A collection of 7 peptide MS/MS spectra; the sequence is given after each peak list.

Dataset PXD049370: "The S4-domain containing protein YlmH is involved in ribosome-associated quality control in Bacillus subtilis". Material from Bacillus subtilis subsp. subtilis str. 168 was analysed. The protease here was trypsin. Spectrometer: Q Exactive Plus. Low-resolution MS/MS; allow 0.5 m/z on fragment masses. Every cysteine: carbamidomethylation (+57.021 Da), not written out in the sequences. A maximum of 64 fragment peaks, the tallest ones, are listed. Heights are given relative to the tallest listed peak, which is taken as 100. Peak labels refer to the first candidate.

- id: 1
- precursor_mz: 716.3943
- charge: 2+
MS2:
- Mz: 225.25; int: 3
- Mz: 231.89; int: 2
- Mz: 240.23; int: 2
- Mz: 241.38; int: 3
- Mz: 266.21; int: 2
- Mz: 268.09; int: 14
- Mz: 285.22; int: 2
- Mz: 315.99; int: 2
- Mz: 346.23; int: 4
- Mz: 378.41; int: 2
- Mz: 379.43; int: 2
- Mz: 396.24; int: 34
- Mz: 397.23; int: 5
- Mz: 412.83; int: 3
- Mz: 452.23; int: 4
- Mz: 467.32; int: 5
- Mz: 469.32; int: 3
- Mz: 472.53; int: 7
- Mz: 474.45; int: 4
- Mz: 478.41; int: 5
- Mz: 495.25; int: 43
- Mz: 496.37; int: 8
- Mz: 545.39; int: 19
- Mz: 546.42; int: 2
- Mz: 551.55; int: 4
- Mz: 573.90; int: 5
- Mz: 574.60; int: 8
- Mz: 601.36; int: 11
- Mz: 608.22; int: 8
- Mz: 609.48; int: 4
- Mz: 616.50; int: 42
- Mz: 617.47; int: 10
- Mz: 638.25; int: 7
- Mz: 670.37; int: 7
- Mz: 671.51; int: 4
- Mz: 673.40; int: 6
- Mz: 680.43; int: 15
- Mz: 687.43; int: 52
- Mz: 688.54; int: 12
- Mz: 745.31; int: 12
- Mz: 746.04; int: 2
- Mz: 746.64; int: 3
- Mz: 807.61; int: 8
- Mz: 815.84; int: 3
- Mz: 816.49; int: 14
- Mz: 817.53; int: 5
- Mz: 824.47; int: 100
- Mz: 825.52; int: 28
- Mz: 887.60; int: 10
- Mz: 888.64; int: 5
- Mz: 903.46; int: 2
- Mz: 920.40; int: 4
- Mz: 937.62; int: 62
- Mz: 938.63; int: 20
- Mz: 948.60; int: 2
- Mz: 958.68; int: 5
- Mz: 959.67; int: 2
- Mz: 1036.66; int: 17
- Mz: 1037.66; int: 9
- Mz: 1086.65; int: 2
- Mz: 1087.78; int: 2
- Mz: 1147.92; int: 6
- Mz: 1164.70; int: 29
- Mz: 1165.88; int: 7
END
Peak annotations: y3 +NGR 346.23, y4 +Q 474.45, y5 +A 545.39, y6 +A 616.50, y7 +A 687.43, y8 +H 824.47, y8++ 412.83, y9 +I 937.62, y9++ 469.32, y10 +V 1036.66, y11 +Q 1164.70, b2 +(+26)-IQ 268.09, b3 +Q 396.24, b4 +V 495.25, b7 +IHA 816.49, b8 +A 887.60, b9 +A 958.68, b10 +Q 1086.65, y7-NH3 670.37, b4-NH3 478.41, a2 240.23, a4 467.32, b3 isotope 397.23, b4 isotope 496.37, y5 isotope 546.42, y6 isotope 617.47, y7 isotope 688.54, b7 isotope 817.53, y8 isotope 825.52, b8 isotope 888.64, y9 isotope 938.63, b9 isotope 959.67, y10 isotope 1037.66, y11 isotope 1165.88
Peptide call: (+26)-IQQVIHAAAQNGR
Certainty: good
Bonds covered: 9 of 12; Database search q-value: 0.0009; Taxon: Bacillus subtilis

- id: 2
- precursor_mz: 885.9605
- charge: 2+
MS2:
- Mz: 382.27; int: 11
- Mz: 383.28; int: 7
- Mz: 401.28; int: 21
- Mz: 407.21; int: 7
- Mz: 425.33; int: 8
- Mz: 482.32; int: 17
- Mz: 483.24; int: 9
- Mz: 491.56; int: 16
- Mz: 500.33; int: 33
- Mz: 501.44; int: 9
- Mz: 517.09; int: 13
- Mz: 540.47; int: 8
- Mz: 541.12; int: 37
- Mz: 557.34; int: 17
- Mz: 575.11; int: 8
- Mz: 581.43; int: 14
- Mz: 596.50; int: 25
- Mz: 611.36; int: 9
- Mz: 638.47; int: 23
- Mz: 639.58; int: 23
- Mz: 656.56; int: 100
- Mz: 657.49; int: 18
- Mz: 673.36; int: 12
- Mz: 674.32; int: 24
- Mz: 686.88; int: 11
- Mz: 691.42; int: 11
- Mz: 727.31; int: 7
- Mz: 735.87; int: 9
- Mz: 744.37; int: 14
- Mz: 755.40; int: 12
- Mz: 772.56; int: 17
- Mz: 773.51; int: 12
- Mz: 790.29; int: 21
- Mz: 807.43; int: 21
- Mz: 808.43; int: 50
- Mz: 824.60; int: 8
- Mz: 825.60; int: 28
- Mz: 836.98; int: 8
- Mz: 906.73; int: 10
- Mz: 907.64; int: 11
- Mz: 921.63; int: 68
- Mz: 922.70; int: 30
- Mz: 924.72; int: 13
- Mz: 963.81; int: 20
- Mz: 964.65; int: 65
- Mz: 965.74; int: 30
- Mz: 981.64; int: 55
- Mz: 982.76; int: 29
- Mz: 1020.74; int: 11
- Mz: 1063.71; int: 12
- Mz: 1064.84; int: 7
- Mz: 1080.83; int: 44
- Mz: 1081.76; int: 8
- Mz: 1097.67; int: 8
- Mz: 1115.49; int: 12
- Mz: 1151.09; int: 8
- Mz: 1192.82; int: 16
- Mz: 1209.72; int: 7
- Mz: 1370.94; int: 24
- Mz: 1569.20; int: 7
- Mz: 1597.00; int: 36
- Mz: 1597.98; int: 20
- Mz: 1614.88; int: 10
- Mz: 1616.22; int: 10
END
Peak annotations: y3 +PER 401.28, y4 +R 557.34, y5 +V 656.56, y8 +PVE 981.64, y8++ 491.56, y9 +V 1080.83, y9++ 541.12, y10 +Q(deam) 1209.72, y12++ +NY 744.37, y14 +GA 1614.88, b7 691.42, b13 1370.94, b15 +PE 1597.00, y4-NH3 540.47, y5-H2O 638.47, y8-NH3 964.65, y9-NH3 1063.71, y10-NH3 1192.82, b5-NH3 382.27, b7-H2O 673.36, b7-NH3 674.32, b8-H2O 772.56, b11-H2O 1097.67, y5 isotope 657.49, y8-NH3 isotope 965.74, y8 isotope 982.76, y9-NH3 isotope 1064.84, y9 isotope 1081.76, b15 isotope 1597.98
Peptide call: VGGANYQ(deam)VPVEVRPER
Certainty: firm
Bonds covered: 9 of 15; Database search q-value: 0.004; Taxon: Bacillus subtilis

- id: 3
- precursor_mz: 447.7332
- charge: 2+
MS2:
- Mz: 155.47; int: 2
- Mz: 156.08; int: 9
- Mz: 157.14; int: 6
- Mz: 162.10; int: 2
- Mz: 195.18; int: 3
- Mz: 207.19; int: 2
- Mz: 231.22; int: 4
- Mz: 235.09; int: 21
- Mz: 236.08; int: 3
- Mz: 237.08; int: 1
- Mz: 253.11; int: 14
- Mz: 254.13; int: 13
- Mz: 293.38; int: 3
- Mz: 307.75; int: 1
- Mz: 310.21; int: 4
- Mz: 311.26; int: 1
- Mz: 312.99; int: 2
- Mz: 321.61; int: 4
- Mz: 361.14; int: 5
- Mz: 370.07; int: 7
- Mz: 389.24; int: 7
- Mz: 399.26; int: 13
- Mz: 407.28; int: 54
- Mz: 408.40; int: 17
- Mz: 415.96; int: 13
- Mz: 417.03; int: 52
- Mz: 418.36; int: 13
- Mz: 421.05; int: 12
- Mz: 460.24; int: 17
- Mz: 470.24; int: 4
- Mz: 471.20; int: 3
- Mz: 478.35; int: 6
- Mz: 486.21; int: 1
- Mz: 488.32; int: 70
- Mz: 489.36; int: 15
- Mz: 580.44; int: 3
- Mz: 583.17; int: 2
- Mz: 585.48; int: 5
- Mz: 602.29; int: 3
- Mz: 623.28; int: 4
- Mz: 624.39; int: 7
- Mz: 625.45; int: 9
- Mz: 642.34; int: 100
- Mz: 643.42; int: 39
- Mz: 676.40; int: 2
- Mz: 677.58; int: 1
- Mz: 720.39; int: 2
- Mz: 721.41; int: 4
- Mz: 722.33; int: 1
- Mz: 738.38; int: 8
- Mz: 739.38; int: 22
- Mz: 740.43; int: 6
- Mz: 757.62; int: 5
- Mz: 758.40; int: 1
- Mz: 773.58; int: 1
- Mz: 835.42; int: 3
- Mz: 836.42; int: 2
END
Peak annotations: y1 +H 156.08, y2 +P 253.11, y3 +G 310.21, y4 +P 407.28, y5 +A 478.35, y7 +PY 738.38, b2 +RP 254.13, b3 +Y 417.03, b4 +A 488.32, b6 +PG 642.34, b7 +P 739.38, y2-H2O 235.09, y6-H2O 623.28, b3-H2O 399.26, b4-H2O 470.24, b6-H2O 624.39, b7-H2O 721.41, a4 or y5-H2O 460.24, y4 isotope 408.40, b4 isotope 489.36, b6 isotope 643.42, b7 isotope 740.43
Peptide call: RPYAPGPH
Certainty: firm
Bonds covered: 7 of 7; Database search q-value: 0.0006; Taxon: Bacillus subtilis; Cleavage: one end was not made by the enzyme

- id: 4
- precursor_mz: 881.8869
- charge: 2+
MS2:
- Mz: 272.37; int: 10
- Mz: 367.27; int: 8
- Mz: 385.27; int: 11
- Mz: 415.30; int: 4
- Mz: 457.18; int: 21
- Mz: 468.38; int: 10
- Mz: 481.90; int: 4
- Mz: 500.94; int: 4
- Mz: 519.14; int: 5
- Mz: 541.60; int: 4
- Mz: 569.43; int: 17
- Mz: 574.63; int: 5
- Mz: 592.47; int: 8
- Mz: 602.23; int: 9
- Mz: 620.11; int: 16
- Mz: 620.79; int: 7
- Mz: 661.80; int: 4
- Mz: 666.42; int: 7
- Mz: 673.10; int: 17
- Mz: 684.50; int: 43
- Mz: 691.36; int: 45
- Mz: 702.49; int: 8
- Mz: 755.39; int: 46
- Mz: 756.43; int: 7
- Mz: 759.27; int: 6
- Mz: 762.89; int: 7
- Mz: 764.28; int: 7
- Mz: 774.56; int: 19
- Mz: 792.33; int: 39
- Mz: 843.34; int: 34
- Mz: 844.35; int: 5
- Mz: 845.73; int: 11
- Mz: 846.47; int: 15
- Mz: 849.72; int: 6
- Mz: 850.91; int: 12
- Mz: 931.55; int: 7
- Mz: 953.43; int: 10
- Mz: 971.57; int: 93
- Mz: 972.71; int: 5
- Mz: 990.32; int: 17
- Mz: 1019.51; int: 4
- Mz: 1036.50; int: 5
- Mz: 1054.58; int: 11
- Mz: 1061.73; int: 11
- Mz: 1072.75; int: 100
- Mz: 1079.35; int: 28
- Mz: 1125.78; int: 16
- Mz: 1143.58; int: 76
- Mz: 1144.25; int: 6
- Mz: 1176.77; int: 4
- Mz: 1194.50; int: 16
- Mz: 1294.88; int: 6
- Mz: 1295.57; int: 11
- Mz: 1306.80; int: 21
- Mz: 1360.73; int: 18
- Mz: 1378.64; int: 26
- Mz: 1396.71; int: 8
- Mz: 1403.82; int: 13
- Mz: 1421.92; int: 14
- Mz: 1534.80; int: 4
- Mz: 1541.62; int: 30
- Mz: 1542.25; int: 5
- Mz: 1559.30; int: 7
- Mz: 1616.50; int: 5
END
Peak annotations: y3 +YGK 367.27, y4 +T 468.38, y5 +T 569.43, y6 +D 684.50, y7 +A 755.39, y9 +SE 971.57, y10 +T 1072.75, y11 +A 1143.58, y12 +Y 1306.80, y13 +D 1421.92, y14 +I 1534.80, b4 457.18, b5 +Y 620.11, b6 +A 691.36, b7 +T 792.33, b10 +SEA 1079.35, b11 +D 1194.50, b12 +T 1295.57, b13 +T 1396.71, y6-H2O 666.42, y9-H2O 953.43, y10-H2O 1054.58, y13-H2O++ 702.49, b5-H2O 602.23, b7-H2O 774.56, b9-H2O 990.32, b13-H2O 1378.64, b14-H2O 1541.62, a5 592.47, a7 764.28, y7 isotope 756.43, y9 isotope 972.71
Peptide call: (ac)-ADIDYATSEADTTYGK
Certainty: good
Bonds covered: 11 of 15; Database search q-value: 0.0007; Taxon: Bacillus subtilis

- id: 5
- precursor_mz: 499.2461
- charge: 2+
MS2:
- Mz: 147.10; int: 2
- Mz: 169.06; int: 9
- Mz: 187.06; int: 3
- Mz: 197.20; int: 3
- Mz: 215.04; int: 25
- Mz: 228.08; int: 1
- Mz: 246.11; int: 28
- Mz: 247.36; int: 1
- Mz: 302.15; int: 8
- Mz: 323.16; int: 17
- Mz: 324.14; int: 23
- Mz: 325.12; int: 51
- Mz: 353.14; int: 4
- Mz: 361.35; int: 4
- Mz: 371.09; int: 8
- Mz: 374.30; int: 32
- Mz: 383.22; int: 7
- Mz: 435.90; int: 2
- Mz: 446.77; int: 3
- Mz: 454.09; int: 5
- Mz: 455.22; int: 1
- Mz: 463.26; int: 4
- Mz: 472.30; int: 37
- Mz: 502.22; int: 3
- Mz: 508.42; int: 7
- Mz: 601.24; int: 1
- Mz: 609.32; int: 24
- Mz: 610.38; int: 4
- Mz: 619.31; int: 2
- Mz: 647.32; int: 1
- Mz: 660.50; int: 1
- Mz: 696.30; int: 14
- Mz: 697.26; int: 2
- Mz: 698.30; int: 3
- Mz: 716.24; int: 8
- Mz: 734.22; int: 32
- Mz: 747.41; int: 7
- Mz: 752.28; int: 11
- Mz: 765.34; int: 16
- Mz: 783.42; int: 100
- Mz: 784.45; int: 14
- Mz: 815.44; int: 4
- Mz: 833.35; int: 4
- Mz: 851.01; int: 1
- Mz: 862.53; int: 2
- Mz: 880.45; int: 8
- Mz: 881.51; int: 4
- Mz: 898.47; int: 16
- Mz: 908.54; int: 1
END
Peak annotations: y1 +K 147.10, y2 +V 246.11, y3 +N(deam) 361.35, y5 +TF 609.32, y6 +S 696.30, y7 +S 783.42, y8 +D 898.47, b2 +VD 215.04, b3 +S 302.15, b7 752.28, y7-H2O 765.34, y7-H2O++ 383.22, y8-H2O 880.45, b2-H2O 197.20, b4-H2O 371.09, b6-H2O 619.31, b7-H2O 734.22, b8-H2O 833.35, a2 187.06, y5 isotope 610.38, y6 isotope 697.26, y7 isotope 784.45, y8-H2O isotope 881.51
Peptide call: VDSSTFN(deam)VK
Certainty: firm
Bonds covered: 7 of 8; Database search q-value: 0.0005; Taxon: Bacillus subtilis

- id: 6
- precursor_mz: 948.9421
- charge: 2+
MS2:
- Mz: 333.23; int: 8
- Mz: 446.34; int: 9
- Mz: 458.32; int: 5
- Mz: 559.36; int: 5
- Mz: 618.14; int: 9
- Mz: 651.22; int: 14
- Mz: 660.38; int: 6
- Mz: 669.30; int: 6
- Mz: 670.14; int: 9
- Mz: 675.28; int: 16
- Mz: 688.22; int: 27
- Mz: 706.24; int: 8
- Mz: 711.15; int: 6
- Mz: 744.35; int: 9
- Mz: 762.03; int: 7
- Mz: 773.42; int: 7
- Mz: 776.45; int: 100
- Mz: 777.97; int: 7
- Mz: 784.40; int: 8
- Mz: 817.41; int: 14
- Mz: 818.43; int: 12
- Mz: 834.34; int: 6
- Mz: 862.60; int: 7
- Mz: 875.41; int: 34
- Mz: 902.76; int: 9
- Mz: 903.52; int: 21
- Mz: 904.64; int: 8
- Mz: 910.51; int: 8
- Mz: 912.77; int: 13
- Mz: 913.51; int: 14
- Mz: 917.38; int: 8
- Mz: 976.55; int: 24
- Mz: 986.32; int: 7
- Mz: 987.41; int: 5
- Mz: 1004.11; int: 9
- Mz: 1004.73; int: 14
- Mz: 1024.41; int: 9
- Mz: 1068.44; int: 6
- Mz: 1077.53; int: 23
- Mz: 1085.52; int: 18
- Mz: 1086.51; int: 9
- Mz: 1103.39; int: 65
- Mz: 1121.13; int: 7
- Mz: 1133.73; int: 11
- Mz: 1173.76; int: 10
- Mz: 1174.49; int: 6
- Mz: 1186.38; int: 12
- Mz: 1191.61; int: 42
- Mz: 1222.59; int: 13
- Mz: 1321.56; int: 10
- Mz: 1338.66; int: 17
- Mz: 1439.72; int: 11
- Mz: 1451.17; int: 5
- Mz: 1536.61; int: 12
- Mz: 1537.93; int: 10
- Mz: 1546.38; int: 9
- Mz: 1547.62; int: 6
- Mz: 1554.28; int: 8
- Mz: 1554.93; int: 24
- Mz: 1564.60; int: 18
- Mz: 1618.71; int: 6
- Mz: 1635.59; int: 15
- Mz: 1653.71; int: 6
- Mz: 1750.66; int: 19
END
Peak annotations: y3 +GEK 333.23, y4 +L 446.34, y6 +ND 675.28, y7 +T 776.45, y8 +V 875.41, y9 +T 976.55, y10 +T 1077.53, y11 +N 1191.61, y12 +F 1338.66, y12++ 670.14, y13 +T 1439.72, y14 +D 1554.93, y14++ 777.97, y15 +V 1653.71, b4 458.32, b5 +T 559.36, b6 +F 706.24, b11 1222.59, b14 +NDL 1564.60, b16 +GE 1750.66, y11-NH3 1174.49, y12-NH3 1321.56, b6-H2O 688.22, b10-H2O 1103.39
Peptide call: (ac)-NSVDTFNTTVTNDLGEK
Certainty: good
Bonds covered: 13 of 16; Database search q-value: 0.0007; Taxon: Bacillus subtilis

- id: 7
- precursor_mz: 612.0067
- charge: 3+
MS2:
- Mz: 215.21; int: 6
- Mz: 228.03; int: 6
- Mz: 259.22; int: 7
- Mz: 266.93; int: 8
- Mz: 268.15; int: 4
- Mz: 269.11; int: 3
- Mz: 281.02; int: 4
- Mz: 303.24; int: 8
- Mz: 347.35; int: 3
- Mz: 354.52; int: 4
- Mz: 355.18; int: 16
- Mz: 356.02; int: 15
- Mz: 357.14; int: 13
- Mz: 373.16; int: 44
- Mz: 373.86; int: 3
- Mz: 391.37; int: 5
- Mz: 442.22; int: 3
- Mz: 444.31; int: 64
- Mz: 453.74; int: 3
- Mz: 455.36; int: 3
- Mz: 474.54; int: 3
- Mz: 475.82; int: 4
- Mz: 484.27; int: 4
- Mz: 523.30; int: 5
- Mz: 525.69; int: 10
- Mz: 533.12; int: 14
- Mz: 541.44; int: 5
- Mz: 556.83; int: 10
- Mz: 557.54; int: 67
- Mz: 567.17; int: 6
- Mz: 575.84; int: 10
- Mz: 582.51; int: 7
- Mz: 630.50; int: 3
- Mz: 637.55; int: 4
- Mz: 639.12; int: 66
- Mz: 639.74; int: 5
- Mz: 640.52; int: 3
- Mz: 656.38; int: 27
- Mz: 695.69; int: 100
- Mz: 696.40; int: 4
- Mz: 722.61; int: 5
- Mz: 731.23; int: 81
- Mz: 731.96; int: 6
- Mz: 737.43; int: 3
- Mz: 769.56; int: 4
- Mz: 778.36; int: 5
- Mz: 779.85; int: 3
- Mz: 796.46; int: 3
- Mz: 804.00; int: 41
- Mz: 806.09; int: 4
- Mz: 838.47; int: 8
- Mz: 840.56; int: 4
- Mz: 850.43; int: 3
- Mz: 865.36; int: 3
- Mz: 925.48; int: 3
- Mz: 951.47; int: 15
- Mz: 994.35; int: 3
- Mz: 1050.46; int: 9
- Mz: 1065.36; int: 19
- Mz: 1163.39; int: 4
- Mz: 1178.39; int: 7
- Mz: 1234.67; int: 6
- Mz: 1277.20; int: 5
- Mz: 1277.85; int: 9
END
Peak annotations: y3 +PTR 373.16, y4 +A 444.31, y5 +I 557.54, y6 +V 656.38, y7 +I 769.56, y8 +A 840.56, y15++ 804.00, b2 +IN 228.03, b8 865.36, b9 +Q(deam) 994.35, b10 +A 1065.36, b12 +IV 1277.85, b12++ 639.12, b13++ +I 695.69, b14++ +A 731.23, y3-H2O 355.18, y9-H2O 951.47, b5-H2O 523.30, b10++ or y10-H2O++ 533.12
Peptide call: INPESPNIQ(deam)AIVIAPTR
Certainty: good
Other possibilities: INPESPN(deam)IQAIVIAPTR, speculative
The fragments leave the site open.
Bonds covered: 8 of 16; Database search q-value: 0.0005; Taxon: Bacillus subtilis